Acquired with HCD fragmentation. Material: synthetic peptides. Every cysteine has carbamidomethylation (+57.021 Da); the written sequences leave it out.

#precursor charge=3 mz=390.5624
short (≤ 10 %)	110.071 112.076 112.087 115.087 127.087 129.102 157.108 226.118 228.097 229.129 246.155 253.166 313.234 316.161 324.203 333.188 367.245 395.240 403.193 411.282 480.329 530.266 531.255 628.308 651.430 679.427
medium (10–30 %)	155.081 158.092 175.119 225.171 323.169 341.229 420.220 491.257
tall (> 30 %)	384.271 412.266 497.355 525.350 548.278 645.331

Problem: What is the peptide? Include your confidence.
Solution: RIAALPGASSAR, 99%

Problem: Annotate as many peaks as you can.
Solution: 112.087 [immonium R-NH3], 127.087 [b2-NH3²⁺], 155.081 [internal-PG], 157.108 [y1-H2O], 158.092 [y1-NH3], 175.119 [y1], 226.118 [internal-PGA], 229.129 [y2-NH3], 246.155 [y2], 253.166 [b2-NH3], 313.234 [a3], 316.161 [y3-NH3], 323.169 [y7²⁺], 324.203 [b3-NH3], 333.188 [y3], 341.229 [b3], 384.271 [a4], 395.240 [b4-NH3], 403.193 [y4-NH3], 412.266 [b4], 420.220 [y4], 491.257 [y5], 497.355 [a5], 525.350 [b5], 530.266 [y6-H2O], 531.255 [y6-NH3], 548.278 [y6], 628.308 [y7-NH3], 645.331 [y7], 651.430 [a7], 679.427 [b7]

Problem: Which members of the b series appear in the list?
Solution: b3, b4, b5 and b7.

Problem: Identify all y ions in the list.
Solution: y1, y2, y3, y4, y5, y6 and y7.

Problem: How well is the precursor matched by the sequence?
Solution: The deviation from the calculated m/z of 390.5632 is -1.9 ppm.

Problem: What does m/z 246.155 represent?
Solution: Assignment for m/z 246.155: y2, i.e. the last 2 residues (AR), charge 1+.